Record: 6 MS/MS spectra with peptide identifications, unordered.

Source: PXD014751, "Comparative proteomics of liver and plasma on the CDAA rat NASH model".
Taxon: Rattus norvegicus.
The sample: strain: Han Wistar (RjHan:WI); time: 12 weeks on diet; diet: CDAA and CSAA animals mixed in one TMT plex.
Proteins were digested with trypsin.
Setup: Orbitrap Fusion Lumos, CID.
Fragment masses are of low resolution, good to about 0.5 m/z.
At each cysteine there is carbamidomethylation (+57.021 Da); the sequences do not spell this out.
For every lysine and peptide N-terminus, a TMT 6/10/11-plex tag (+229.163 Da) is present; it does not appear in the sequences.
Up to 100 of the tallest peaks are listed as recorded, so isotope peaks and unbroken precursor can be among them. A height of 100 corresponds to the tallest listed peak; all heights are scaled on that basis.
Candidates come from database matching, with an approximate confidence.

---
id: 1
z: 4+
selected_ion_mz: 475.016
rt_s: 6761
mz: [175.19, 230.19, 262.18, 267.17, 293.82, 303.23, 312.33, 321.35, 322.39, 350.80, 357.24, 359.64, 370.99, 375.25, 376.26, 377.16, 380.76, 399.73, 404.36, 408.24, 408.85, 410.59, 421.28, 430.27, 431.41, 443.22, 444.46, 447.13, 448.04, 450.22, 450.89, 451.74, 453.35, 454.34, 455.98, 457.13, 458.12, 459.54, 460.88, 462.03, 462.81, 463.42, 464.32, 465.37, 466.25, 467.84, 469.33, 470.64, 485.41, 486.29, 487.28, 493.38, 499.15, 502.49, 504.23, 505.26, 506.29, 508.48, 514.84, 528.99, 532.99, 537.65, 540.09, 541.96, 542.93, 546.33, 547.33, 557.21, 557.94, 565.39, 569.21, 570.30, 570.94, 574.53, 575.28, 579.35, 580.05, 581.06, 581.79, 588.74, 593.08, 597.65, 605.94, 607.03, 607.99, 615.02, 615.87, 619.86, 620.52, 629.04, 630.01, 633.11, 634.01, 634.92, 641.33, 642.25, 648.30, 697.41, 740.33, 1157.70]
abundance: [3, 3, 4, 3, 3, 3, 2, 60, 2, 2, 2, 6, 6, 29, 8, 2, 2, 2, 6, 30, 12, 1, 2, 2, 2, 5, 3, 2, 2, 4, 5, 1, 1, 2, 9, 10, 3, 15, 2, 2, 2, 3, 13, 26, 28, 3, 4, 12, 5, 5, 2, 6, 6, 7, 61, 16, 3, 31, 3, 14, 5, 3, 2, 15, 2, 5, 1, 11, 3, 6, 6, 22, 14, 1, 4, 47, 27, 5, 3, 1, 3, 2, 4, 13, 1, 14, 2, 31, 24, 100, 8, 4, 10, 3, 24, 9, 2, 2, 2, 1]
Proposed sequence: SLRNDIGATVHELSR - 0.99
Theoretical neutral mass: 1896.0380 Da | Matched intensity: 58% | Taxon: Rattus norvegicus
Peak labels: b10 2+ at 629.04, y4 at 504.23, y5 2+ at 321.35, b9 2+ at 579.35, b12 3+ at 508.48, b10-H2O 2+ at 619.86, b5 2+ at 408.24, y3 at 375.25, y5 at 641.33, b9-H2O 2+ at 570.30, y4 isotope at 505.26, y10 2+ at 541.96, b8 2+ at 528.99, parent-H2O 4+ at 470.64, y8 2+ at 457.13, y5 isotope at 642.25, y3 isotope at 376.26, b7 2+ at 493.38, y4-H2O at 486.29, y9 2+ at 485.41, y2 at 262.18, y1 at 175.19, b11 2+ at 697.41, y7 2+ at 421.28, y4-H2O isotope at 487.28

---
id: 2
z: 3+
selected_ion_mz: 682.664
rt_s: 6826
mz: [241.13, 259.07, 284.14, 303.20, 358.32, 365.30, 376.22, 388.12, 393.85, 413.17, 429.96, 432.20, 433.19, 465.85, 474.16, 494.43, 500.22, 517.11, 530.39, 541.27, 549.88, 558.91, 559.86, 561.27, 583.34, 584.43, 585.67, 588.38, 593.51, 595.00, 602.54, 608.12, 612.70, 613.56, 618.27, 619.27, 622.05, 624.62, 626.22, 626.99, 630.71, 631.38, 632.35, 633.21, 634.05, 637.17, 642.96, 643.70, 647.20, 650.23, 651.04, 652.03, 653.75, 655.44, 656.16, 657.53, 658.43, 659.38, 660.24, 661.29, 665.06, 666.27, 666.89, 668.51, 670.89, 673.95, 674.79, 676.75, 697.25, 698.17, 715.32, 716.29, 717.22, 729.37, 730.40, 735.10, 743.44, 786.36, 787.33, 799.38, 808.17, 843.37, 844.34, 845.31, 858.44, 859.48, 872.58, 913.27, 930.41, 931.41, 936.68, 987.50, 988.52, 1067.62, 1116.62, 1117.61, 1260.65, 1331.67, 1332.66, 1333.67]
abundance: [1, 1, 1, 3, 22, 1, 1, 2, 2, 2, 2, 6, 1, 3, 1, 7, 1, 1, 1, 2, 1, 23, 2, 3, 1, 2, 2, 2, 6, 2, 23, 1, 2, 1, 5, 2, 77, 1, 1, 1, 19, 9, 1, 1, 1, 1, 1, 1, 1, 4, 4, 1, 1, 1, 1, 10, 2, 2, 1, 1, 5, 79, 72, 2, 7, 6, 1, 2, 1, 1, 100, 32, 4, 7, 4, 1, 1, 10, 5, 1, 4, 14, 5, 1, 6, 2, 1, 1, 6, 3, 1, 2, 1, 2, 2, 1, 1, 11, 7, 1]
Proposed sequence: ATDIVEEESGAPGEEQR - 0.99
Theoretical neutral mass: 2044.9752 Da | Matched intensity: 73% | Taxon: Rattus norvegicus
Peak labels: y6 at 715.32, b11 2+ at 666.27, b10-H2O 2+ at 622.05, y6 isotope at 716.29, b9 2+ at 602.54, b8 2+ at 558.91, y6 2+ at 358.32, b10 2+ at 630.71, y8 at 843.37, b11 at 1331.67, b11-H2O 2+ at 657.53, y7 at 786.36, b5 at 729.37, b11 isotope at 1332.66, b6 at 858.44, y9 at 930.41, y3 at 432.20, y8 isotope at 844.34, y7 isotope at 787.33, y5 at 618.27, b5 isotope at 730.40, y12-H2O 2+ at 650.23, y2 at 303.20, y9 isotope at 931.41, y4 at 561.27, y9 2+ at 465.85, b6 isotope at 859.48, b8 at 1116.62, y11 2+ at 595.00, y12 2+ at 659.38, y7 2+ at 393.85, b7 at 987.50, y5 isotope at 619.27, b7 isotope at 988.52, y3 isotope at 433.19, b8 isotope at 1117.61

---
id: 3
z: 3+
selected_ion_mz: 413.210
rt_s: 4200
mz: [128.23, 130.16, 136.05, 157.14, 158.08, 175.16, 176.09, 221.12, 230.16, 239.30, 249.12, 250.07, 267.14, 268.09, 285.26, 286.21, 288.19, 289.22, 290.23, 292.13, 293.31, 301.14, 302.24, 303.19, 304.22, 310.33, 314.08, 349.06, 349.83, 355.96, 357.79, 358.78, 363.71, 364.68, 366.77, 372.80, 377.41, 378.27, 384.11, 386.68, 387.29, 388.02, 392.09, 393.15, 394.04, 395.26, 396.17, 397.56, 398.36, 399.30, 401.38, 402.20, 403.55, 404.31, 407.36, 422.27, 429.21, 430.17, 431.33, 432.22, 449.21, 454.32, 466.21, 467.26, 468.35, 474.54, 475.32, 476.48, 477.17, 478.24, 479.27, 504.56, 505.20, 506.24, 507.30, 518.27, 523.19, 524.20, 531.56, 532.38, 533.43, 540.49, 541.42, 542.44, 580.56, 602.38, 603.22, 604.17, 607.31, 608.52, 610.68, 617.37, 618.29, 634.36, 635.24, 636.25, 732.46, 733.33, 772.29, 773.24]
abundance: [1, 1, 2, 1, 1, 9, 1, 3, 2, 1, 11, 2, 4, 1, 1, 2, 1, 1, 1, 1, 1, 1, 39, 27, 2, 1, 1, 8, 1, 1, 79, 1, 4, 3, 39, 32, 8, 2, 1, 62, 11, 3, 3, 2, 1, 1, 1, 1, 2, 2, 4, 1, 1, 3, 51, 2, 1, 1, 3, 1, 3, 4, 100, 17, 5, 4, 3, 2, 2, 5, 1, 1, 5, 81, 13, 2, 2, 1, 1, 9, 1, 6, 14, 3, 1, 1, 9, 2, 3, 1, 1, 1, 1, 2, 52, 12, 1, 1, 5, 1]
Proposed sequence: FEEHYQR - 0.99
Theoretical neutral mass: 1236.6090 Da | Matched intensity: 75%
Peak labels: y3 at 466.21, b2 at 506.24, y5-H2O 2+ at 357.79, b4 2+ at 386.68, b3 at 635.24, parent-H2O 3+ at 407.36, y5 2+ at 366.77, y4 2+ at 302.24, y2 at 303.19, y3 isotope at 467.26, b2 isotope at 507.30, b3 isotope at 636.25, b6 2+ at 532.38, y1 at 175.16, y4 at 603.22, b4 at 772.29, a2 at 478.24, a3 at 607.31, y6 2+ at 431.33, y3-NH3 at 449.21, y4 isotope at 604.17, b4 isotope at 773.24

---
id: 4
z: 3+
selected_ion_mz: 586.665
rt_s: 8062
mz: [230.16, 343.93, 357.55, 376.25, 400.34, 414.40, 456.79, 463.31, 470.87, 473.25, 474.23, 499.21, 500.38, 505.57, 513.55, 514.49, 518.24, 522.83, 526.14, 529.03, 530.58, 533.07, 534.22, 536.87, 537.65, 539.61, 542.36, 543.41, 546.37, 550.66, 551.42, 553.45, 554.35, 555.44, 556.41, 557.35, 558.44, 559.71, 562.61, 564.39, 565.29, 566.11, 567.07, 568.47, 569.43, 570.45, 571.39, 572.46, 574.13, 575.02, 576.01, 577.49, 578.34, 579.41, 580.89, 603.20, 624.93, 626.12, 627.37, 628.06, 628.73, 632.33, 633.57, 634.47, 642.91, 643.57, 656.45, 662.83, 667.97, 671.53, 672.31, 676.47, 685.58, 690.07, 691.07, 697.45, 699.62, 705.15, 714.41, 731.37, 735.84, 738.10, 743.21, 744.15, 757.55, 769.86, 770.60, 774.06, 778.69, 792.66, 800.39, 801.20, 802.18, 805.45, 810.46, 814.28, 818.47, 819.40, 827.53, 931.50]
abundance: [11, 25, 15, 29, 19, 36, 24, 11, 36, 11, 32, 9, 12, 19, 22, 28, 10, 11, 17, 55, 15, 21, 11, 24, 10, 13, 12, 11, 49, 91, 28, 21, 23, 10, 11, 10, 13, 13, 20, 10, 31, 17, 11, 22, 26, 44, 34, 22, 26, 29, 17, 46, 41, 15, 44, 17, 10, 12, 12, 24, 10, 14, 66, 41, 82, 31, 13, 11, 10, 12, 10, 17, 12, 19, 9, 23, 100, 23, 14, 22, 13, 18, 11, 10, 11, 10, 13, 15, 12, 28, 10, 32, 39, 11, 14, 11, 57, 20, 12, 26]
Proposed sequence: REQALLSQELWR - 0.99
Theoretical neutral mass: 1756.9787 Da | Matched intensity: 24% | Taxon: Rattus norvegicus
Peak labels: b10 2+ at 699.62, b9 2+ at 642.91, y6 at 818.47, parent-H2O 3+ at 580.89, b6 2+ at 470.87, b5 2+ at 414.40, y3 at 474.23, b11 2+ at 792.66, y7 at 931.50, y5 at 731.37, y6 isotope at 819.40, y4 at 603.20, b4 at 714.41, y9 2+ at 558.44, b5 at 827.53, y8 2+ at 522.83

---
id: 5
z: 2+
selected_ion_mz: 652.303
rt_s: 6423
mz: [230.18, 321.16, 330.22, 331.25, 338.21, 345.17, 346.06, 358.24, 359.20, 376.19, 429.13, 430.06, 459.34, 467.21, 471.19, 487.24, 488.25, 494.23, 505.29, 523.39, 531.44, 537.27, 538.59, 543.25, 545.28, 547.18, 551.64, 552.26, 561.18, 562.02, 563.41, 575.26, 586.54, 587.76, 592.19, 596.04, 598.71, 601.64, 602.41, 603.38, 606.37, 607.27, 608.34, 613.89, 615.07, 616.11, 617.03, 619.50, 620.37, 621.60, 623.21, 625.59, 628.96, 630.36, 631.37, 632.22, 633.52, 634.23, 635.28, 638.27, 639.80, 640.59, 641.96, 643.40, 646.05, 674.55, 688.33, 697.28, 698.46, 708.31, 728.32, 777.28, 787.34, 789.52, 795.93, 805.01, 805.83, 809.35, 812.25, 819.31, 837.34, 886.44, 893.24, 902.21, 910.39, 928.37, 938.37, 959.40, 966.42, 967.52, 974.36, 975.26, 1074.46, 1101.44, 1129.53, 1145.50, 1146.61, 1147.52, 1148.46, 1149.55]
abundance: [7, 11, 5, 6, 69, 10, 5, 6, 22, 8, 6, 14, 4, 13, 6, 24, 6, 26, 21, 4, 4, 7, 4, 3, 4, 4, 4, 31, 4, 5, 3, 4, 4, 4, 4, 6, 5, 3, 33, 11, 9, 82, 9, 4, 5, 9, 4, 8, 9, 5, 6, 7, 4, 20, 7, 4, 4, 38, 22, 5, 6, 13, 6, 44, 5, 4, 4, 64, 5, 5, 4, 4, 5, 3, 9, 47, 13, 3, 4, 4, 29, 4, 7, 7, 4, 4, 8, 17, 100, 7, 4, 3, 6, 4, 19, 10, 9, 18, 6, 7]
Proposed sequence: DFDTEEYR - 0.99
Theoretical neutral mass: 1302.5931 Da | Matched intensity: 42%
Peak labels: b6 at 966.42, b3 at 607.27, y2 at 338.21, y5 at 697.28, parent-H2O 2+ at 643.40, b5 at 837.34, b7 at 1129.53, y7 at 959.40, y3 at 467.21, y2-NH3 at 321.16, b1 at 345.17, b3 isotope at 608.34, a6 at 938.37, b6 isotope at 967.52, b4 at 708.31, y5 isotope at 698.46, b5-H2O at 819.31, y6 at 812.25, a7 at 1101.44, a5 at 809.35

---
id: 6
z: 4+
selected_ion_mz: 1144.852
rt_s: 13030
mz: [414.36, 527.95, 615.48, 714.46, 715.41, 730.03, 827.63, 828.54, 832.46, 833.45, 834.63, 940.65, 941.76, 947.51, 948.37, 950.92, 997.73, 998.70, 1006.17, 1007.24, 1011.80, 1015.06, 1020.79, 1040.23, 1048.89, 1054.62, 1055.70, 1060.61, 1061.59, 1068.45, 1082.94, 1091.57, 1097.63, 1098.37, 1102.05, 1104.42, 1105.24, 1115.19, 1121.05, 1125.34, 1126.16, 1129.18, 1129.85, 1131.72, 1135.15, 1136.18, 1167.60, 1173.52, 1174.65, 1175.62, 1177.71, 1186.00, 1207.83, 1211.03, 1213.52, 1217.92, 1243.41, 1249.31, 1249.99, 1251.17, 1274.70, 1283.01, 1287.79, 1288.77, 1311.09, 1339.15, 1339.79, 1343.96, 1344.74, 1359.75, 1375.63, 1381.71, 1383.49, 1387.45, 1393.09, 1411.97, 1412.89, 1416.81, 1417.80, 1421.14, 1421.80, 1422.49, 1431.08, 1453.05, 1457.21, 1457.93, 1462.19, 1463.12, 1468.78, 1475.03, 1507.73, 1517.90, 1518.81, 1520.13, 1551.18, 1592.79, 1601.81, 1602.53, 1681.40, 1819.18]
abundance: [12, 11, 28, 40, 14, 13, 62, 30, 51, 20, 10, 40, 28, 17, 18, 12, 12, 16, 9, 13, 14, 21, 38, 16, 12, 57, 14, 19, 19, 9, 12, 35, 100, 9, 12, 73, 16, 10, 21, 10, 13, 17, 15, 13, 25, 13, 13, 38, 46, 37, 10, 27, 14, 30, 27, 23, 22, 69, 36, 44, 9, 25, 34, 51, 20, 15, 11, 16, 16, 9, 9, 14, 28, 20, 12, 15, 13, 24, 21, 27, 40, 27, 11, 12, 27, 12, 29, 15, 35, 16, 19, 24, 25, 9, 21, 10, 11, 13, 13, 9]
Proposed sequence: SLANVILGGYGTTSTAGGKPMEISGTHTEINLDNAVEMIR - 0.99
Theoretical neutral mass: 4575.3719 Da | Matched intensity: 48% | Taxon: Rattus norvegicus
Peak labels: b29 3+ at 1097.63, b19 2+ at 1104.42, b33 3+ at 1249.31, b6 at 827.63, b9 or b28 3+ at 1054.62, y35 3+ at 1288.77, y7 at 832.46, y10 at 1174.65, b5 at 714.46, b7 at 940.65, b27 3+ at 1020.79, y10 isotope at 1175.62, y11 at 1287.79, b6 isotope at 828.54, b32 3+ at 1211.03, b7 isotope at 941.76, b4 at 615.48, y24 2+ or y39 3+ at 1421.14, y13 isotope at 1518.81, y13 at 1517.90, y12 at 1416.81, y12 isotope at 1417.80, y27 2+ at 1551.18, y7 isotope at 833.45, y9 at 1060.61, y8 at 947.51, b5 isotope at 715.41, y18 2+ at 1007.24, b8 at 997.73, y23 2+ at 1393.09, b11 at 1274.70, y33 2+ at 1819.18, y37 3+ at 1359.75